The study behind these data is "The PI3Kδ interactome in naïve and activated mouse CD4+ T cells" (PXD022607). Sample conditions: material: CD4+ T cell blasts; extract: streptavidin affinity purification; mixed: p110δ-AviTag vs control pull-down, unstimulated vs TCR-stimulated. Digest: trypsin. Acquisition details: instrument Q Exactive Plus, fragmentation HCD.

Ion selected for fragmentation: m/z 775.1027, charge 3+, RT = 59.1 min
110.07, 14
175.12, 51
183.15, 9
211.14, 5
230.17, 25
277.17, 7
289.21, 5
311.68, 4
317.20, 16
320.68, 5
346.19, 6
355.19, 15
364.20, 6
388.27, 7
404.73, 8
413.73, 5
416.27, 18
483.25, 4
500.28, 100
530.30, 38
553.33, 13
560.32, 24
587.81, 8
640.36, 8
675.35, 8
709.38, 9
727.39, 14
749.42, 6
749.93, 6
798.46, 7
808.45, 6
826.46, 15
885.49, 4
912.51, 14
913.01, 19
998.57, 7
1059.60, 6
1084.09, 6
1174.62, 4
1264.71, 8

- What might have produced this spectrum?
  #1 (+229.16)-SVHSSVPLLN(+0.98)SK(+229.16)DPIDR (99%)

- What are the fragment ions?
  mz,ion
110.07,imm H
175.12,y1
183.15,internal PL-CO
211.14,internal PL
230.17,intact tag
277.17,b3++
289.21,a1
311.68,b4-H2O++
317.20,b1
320.68,b4++
355.19,b5-H2O++
364.20,b5++
388.27,a2
404.73,b6-H2O++
413.73,b6++
416.27,b2
483.25,y4-NH3
500.28,y4
530.30,y7++
553.33,b3
560.32,internal N(+0.98)SK(+229.16)
587.81,y8++
640.36,b4
675.35,internal N(+0.98)SK(+229.16)D
709.38,b5-H2O
727.39,b5
749.42,y11++
749.93,y11++ iso1
798.46,a6
808.45,b6-H2O
826.46,b6
912.51,b13++
913.01,b13++ iso1
1059.60,y7
1174.62,y8
1264.71,b10

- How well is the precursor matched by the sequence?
  Compared with the calculated m/z (775.1056), the error amounts to -3.7 ppm.